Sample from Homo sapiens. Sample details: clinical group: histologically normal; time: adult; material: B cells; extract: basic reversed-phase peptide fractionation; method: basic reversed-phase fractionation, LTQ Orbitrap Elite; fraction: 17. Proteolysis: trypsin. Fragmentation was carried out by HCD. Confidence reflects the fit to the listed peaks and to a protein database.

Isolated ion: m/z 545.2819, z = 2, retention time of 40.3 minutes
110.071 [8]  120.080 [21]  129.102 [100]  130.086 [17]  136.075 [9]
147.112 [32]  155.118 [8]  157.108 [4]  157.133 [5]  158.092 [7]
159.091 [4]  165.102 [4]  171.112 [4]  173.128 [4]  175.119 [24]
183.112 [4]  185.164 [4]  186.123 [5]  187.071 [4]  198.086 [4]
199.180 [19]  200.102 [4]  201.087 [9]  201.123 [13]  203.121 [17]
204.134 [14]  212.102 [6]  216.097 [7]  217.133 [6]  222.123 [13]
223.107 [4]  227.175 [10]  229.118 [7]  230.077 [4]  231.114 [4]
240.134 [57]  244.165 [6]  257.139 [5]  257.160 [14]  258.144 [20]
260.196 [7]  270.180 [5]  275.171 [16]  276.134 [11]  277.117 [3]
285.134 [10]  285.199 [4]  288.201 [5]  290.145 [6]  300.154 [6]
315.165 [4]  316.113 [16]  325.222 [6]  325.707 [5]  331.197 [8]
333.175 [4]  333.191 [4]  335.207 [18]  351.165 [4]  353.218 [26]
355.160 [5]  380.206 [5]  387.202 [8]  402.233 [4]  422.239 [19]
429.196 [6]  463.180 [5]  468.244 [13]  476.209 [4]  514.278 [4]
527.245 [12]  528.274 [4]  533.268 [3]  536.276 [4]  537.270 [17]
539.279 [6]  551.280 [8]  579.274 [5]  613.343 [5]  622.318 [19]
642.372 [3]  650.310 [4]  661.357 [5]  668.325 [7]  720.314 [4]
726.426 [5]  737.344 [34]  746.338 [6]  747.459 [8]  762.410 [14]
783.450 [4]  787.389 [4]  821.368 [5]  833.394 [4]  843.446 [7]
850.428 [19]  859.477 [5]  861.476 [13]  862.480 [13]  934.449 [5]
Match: [Gln->pyro-Glu]-QKLDAEFQK
ID confidence: high, 99%
Other contenders: none in contention
Mods: cyclisation to pyroglutamate on the N-terminus
Molecular formula: C49H76N12O16
Theoretical neutral mass: 1088.5502 Da
Explained intensity: 52%
Protein: PRKR-interacting protein 1 (PRKRIP1, Q9H875)
Species: Homo sapiens
Residues the ladder does not order: Q1-K2
Peak labels: 147.112: y1 +K, 275.171: y2 +Q, 422.239: y3 +F, 551.280: y4 +E, 622.318: y5 +A, 737.344: y6 +D, 850.428: y7 +L, 240.134: b2 +[Gln->pyro-Glu]-QK, 353.218: b3 +L, 468.244: b4 +D, 539.279: b5 +A, 668.325: b6 +E, 129.102: y1-H2O, 130.086: y1-NH3, 257.160: y2-H2O, 258.144: y2-NH3, 533.268: y4-H2O, 720.314: y6-NH3, 833.394: y7-NH3, 222.123: b2-H2O, 223.107: b2-NH3, 335.207: b3-H2O, 650.310: b6-H2O, 325.222: a3, 536.276: precursor-H2O 2+, 300.154: internal LDA, 316.113: internal DAE, 429.196: internal LDAE, 463.180: internal DAEF, 476.209: internal AEFQ, 120.080: immonium F